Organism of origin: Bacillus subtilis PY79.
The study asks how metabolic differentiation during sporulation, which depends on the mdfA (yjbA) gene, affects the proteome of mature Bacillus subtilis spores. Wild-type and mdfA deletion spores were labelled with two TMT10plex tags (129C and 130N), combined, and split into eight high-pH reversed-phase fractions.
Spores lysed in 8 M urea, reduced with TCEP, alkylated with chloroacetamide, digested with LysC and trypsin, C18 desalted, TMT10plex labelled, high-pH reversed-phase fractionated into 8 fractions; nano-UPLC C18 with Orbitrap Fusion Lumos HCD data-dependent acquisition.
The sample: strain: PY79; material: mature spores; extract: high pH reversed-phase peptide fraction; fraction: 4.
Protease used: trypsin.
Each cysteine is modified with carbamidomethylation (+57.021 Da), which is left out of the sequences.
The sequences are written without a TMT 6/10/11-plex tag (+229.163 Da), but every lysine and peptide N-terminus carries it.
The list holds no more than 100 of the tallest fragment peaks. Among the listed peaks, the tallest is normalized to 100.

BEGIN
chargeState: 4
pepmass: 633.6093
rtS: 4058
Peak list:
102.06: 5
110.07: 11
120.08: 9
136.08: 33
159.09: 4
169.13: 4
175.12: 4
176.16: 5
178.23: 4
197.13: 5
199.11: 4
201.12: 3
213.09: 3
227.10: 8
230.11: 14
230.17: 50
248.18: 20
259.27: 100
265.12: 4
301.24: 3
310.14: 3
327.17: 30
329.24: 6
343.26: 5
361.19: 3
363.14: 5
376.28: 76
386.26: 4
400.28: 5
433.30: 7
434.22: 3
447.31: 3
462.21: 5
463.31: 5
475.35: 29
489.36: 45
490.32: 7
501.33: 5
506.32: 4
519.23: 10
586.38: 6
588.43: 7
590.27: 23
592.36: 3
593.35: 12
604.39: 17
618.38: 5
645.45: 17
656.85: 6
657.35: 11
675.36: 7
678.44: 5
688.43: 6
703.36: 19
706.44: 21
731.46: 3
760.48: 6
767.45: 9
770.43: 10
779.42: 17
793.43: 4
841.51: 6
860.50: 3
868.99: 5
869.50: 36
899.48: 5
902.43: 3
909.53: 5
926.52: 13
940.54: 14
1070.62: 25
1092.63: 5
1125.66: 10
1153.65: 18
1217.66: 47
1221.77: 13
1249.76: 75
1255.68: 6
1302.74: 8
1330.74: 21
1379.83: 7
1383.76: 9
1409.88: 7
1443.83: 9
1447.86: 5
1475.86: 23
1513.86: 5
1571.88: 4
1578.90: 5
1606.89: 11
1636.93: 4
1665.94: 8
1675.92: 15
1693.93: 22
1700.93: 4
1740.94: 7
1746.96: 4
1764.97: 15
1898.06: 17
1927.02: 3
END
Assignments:
ion	m/z
immonium E	102.06
immonium Y	136.08
tag ion	230.17
a1	301.24
b1	329.24
y1	376.28
b2	400.28
y2	475.35
b3	501.33
y3-H2O	586.38
y3	604.39
y4	767.45
b5	779.42
a7	1221.77
b7	1249.76
a9	1447.86
b9	1475.86
a10	1578.90
b10	1606.89
a11	1665.94
b11-H2O	1675.92
b11	1693.93
b12-H2O	1746.96
b12	1764.97
Likeliest peptide: VATYDLKPEMSAYEVK (prob. 0.99)
Mods: only the fixed ones
Formula: C107[13C]12H190N21[15N]3O33S
Error: +4.7 ppm
Explained intensity: 36%
Cleavages seen: 12 of 15
Protein match: 2,3-bisphosphoglycerate-independent phosphoglycerate mutase (gpmI, P39773)
Location: 365-380
Organism: Bacillus subtilis
Residues whose order the peaks leave open: Y4-D5, L6-K7, P8-E9